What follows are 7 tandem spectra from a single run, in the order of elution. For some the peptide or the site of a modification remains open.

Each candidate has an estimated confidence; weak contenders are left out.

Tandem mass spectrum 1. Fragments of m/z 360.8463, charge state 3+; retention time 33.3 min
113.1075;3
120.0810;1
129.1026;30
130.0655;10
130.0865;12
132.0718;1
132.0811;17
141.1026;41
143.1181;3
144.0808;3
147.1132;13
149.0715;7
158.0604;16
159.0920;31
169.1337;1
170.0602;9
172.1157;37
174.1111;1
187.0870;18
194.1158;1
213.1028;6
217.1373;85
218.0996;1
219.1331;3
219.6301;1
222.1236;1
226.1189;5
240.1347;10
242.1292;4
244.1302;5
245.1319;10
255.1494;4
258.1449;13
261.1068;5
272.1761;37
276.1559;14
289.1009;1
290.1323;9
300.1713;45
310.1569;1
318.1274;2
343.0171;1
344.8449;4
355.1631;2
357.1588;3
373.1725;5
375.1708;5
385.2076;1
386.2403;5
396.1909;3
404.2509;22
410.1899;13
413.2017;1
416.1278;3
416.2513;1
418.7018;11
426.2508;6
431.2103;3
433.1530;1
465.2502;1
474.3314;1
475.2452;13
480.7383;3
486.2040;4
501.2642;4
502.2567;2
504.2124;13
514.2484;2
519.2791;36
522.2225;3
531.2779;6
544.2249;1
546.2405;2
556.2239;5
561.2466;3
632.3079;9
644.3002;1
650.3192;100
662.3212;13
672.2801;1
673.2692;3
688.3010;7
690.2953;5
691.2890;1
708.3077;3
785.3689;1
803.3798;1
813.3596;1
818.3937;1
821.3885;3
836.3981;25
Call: MLWMDKEK (very strong, 99%)
Theoretical neutral mass: 1079.5144 Da | Cleavages seen: 7 of 7
Peaks accounted for: 147.1132 y1, 276.1559 y2, 404.2509 y3, 519.2791 y4, 650.3192 y5, 836.3981 y6, 418.7018 y6 2+, 475.2452 y7 2+, 245.1319 b2, 431.2103 b3, 129.1026 y1-H2O, 130.0865 y1-NH3, 258.1449 y2-H2O, 386.2403 y3-H2O, 194.1158 y3-NH3 2+, 501.2642 y4-H2O, 502.2567 y4-NH3, 632.3079 y5-H2O, 818.3937 y6-H2O, 410.1899 y6-NH3 2+, 413.2017 b3-H2O, 217.1373 a2, 244.1302 int. DK, 272.1761 int. LW-CO, 290.1323 int. WM-CO, 300.1713 int. LW, 318.1274 int. WM, 355.1631 int. DKE-H2O, 373.1725 int. DKE, 375.1708 int. MDK, 433.1530 int. WMD, 504.2124 int. MDKE, 546.2405 int. LWMD, 561.2466 int. WMDK, 159.0920 imm W

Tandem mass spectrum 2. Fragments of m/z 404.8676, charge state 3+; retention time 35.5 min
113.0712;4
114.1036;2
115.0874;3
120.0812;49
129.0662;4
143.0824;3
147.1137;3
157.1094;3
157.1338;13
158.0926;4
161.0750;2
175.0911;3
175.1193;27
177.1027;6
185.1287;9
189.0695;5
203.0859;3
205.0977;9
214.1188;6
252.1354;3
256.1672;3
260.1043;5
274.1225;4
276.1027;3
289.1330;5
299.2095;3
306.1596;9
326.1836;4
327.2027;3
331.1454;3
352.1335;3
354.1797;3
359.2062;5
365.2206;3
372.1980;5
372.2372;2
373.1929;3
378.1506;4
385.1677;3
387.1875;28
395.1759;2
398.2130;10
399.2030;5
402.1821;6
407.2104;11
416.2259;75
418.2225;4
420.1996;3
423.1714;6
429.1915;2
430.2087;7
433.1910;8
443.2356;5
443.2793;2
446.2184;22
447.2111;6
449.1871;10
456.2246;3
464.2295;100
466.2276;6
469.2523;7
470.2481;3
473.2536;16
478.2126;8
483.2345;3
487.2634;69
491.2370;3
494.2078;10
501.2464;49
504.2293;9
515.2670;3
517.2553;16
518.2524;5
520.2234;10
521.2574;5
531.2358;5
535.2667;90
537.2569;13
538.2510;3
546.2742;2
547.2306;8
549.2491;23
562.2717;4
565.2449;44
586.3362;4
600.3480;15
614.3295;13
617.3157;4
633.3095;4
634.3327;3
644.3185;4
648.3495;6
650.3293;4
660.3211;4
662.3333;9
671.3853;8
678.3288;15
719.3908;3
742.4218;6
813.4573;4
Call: FGM(+15.99)AAALAGTMR (very strong, 99%)
Theoretical neutral mass: 1211.5791 Da | Cleavages seen: 10 of 11
Peaks accounted for: 175.1193 y1, 306.1596 y2, 407.2104 y3, 464.2295 y4, 535.2667 y5, 648.3495 y6, 719.3908 y7, 205.0977 b2, 352.1335 b3, 423.1714 b4, 494.2078 b5, 565.2449 b6, 678.3288 b7, 157.1094 y1-H2O, 158.0926 y1-NH3, 289.1330 y2-NH3, 446.2184 y4-H2O, 517.2553 y5-H2O, 430.2087 b5-CH4SO, 501.2464 b6-CH4SO, 547.2306 b6-H2O, 614.3295 b7-CH4SO, 660.3211 b7-H2O, 177.1027 a2, 395.1759 a4, 115.0874 int. AA-CO, 129.0662 int. AG, 143.0824 int. AA, 157.1338 int. AL-CO, 185.1287 int. AL, 214.1188 int. AAA, 256.1672 int. AAL, 276.1027 int. GM(+15.99)A, 327.2027 int. AAAL, 120.0812 imm F

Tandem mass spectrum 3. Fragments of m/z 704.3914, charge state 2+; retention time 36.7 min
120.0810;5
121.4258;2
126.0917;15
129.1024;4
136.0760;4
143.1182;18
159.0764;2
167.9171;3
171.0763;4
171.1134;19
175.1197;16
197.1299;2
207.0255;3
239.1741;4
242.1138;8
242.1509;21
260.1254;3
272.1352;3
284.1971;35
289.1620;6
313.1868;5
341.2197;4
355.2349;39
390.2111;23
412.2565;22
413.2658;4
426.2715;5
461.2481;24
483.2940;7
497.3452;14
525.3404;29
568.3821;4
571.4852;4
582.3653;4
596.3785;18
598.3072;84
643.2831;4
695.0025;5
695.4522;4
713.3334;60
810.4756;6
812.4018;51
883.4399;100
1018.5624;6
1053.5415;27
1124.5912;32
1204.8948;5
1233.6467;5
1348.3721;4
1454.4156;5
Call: GIIAK(+42.01)AVDHATNR (very strong, 99%)
Theoretical neutral mass: 1406.7630 Da | Cleavages seen: 11 of 12
Peaks accounted for: 175.1197 y1, 289.1620 y2, 390.2111 y3, 461.2481 y4, 598.3072 y5, 713.3334 y6, 812.4018 y7, 883.4399 y8, 1053.5415 y9, 1124.5912 y10, 171.1134 b2, 284.1971 b3, 355.2349 b4, 525.3404 b5, 596.3785 b6, 695.4522 b7, 810.4756 b8, 1018.5624 b10, 272.1352 y2-NH3, 143.1182 a2, 497.3452 a5, 568.3821 a6, 242.1509 int. AK(+42.01), 313.1868 int. AK(+42.01)A, 341.2197 int. K(+42.01)AV, 412.2565 int. AK(+42.01)AV, 426.2715 int. IAK(+42.01)A, 126.0917 imm K(ac)-NH3

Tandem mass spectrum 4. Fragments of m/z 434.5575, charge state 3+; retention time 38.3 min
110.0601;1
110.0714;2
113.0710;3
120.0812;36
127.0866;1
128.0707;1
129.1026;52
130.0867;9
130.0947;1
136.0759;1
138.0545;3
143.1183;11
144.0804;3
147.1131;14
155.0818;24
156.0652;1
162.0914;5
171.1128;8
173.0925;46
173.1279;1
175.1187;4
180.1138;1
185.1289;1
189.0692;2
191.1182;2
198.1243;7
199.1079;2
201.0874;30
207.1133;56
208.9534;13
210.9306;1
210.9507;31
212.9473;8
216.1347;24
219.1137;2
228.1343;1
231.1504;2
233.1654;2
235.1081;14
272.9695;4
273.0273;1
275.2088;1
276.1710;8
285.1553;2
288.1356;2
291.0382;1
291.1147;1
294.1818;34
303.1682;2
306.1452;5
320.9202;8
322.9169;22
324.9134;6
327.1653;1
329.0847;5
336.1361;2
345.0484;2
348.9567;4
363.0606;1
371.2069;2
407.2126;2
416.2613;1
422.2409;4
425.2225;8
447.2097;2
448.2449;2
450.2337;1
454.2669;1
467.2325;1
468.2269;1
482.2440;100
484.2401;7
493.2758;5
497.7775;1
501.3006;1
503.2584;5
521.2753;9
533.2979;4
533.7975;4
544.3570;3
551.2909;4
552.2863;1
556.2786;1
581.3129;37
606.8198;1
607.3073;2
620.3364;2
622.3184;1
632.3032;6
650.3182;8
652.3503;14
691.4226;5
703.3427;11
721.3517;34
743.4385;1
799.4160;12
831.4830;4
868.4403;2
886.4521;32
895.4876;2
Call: AESKSFAVGMFK (very strong, 99%)
Theoretical neutral mass: 1300.6486 Da | Cleavages seen: 9 of 11
Peaks accounted for: 147.1131 y1, 294.1818 y2, 425.2225 y3, 482.2440 y4, 581.3129 y5, 652.3503 y6, 799.4160 y7, 886.4521 y8, 551.2909 y10 2+, 201.0874 b2, 650.3182 b6, 721.3517 b7, 129.1026 y1-H2O, 130.0867 y1-NH3, 276.1710 y2-H2O, 407.2126 y3-H2O, 868.4403 y8-H2O, 607.3073 y11-NH3 2+, 632.3032 b6-H2O, 703.3427 b7-H2O, 173.0925 a2, 622.3184 a6, 143.1183 int. AV-CO, 171.1128 int. AV, 189.0692 int. GM, 191.1182 int. FA-CO, 198.1243 int. SK-H2O, 207.1133 int. SF-CO, 216.1347 int. SK, 219.1137 int. FA, 228.1343 int. AVG, 235.1081 int. SF, 285.1553 int. SKS-H2O, 288.1356 int. VGM, 303.1682 int. SKS, 306.1452 int. SFA, 336.1361 int. GMF, 450.2337 int. SKSF, 120.0812 imm F

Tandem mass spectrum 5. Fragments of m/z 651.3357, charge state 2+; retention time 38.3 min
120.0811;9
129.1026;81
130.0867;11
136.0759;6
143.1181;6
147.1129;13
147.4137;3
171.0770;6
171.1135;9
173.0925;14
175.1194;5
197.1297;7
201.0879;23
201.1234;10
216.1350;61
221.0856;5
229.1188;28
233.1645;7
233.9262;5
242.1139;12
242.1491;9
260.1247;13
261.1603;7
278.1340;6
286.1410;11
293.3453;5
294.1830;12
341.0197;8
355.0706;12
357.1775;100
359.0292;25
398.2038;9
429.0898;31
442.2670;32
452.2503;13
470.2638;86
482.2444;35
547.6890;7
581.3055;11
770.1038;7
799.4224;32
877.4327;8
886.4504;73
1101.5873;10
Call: AESKSFAVGMFK (very strong, 99%)
Theoretical neutral mass: 1300.6486 Da | Cleavages seen: 8 of 11
Peaks accounted for: 147.1129 y1, 294.1830 y2, 482.2444 y4, 581.3055 y5, 799.4224 y7, 886.4504 y8, 1101.5873 y10, 201.0879 b2, 877.4327 b9, 129.1026 y1-H2O, 130.0867 y1-NH3, 398.2038 b4-H2O, 173.0925 a2, 260.1247 a3, 120.0811 imm F

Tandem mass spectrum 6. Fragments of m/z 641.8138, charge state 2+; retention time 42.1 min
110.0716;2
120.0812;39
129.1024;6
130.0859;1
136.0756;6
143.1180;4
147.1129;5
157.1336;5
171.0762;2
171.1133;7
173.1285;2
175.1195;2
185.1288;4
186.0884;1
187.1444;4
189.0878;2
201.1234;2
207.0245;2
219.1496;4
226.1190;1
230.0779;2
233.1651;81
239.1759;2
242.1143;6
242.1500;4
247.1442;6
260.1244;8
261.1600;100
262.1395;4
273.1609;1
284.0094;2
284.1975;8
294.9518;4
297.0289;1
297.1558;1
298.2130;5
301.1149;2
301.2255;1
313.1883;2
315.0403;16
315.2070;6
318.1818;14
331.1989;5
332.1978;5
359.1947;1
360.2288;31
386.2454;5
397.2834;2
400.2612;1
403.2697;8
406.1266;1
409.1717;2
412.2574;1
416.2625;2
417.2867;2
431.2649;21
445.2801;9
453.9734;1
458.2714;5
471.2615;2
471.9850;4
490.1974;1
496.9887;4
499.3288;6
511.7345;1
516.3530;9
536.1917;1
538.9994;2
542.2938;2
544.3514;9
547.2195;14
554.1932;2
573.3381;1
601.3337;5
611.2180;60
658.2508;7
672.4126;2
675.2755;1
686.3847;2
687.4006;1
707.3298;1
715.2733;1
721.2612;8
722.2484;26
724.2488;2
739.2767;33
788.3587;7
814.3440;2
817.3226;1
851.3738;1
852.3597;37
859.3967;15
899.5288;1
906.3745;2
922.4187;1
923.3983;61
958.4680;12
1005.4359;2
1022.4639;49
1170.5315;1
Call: LFVALQ(+0.98)GC(+57.02)MDK (very strong, 99%)
Theoretical neutral mass: 1281.6097 Da | Cleavages seen: 6 of 10
Peaks accounted for: 147.1129 y1, 262.1395 y2, 739.2767 y6, 852.3597 y7, 923.3983 y8, 1022.4639 y9, 511.7345 y9 2+, 261.1600 b2, 360.2288 b3, 431.2649 b4, 544.3514 b5, 129.1024 y1-H2O, 130.0859 y1-NH3, 721.2612 y6-H2O, 722.2484 y6-NH3, 906.3745 y8-NH3, 1005.4359 y9-NH3, 233.1651 a2, 403.2697 a4, 516.3530 a5, 143.1180 int. VA-CO, 157.1336 int. AL-CO, 171.1133 int. VA, 185.1288 int. AL, 219.1496 int. FV-CO, 247.1442 int. FV, 284.1975 int. VAL, 318.1818 int. FVA, 120.0812 imm F

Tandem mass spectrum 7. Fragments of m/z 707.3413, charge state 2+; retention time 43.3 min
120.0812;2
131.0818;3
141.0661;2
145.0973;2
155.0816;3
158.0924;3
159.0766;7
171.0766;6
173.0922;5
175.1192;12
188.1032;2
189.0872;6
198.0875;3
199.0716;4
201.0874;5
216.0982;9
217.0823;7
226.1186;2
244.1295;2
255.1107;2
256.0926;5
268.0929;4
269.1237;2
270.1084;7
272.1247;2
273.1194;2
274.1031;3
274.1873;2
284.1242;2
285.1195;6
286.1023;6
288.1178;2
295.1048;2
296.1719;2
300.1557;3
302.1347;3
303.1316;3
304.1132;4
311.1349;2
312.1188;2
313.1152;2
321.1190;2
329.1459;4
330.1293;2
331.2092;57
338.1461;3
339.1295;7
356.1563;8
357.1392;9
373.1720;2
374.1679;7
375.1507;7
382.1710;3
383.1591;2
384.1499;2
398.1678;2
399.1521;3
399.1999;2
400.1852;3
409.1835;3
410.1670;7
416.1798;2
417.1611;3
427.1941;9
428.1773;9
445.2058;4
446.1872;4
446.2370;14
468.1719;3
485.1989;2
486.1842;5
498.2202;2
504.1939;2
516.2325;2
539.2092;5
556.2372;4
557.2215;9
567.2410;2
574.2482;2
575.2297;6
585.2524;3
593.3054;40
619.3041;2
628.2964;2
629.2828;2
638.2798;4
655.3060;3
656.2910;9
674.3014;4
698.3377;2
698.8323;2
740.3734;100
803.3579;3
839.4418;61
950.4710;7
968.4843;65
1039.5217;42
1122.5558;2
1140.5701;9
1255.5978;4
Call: ASNTAEVFFDGVR as its M+1 isotope (moderate, 65%); ASN(+0.98)TAEVFFDGVR (very weak, 25%)
Peaks accounted for under the best match: 175.1192 y1, 274.1873 y2, 331.2092 y3, 446.2370 y4, 593.3054 y5, 740.3734 y6, 839.4418 y7, 968.4843 y8, 1039.5217 y9, 1140.5701 y10, 159.0766 b2, 273.1194 b3, 374.1679 b4, 445.2058 b5, 574.2482 b6, 158.0924 y1-NH3, 950.4710 y8-H2O, 1122.5558 y10-H2O, 141.0661 b2-H2O, 255.1107 b3-H2O, 256.0926 b3-NH3, 356.1563 b4-H2O, 357.1392 b4-NH3, 427.1941 b5-H2O, 428.1773 b5-NH3, 556.2372 b6-H2O, 557.2215 b6-NH3, 655.3060 b7-H2O, 656.2910 b7-NH3, 803.3579 b8-NH3, 131.0818 a2, 698.3377 p-NH3 2+, 145.0973 int. TA-CO, 155.0816 int. TA-H2O, 173.0922 int. TA, 188.1032 int. NT-CO, 198.0875 int. NT-H2O, 201.0874 int. AE, 216.0982 int. NT, 272.1247 int. DGV, 284.1242 int. TAE-H2O, 285.1195 int. SNT-H2O, 300.1557 int. AEV, 302.1347 int. TAE, 303.1316 int. SNT, 416.1798 int. NTAE, 120.0812 imm F

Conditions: The sample derives from Homo sapiens. Protease used: trypsin. Tandem mass spectra were obtained by HCD.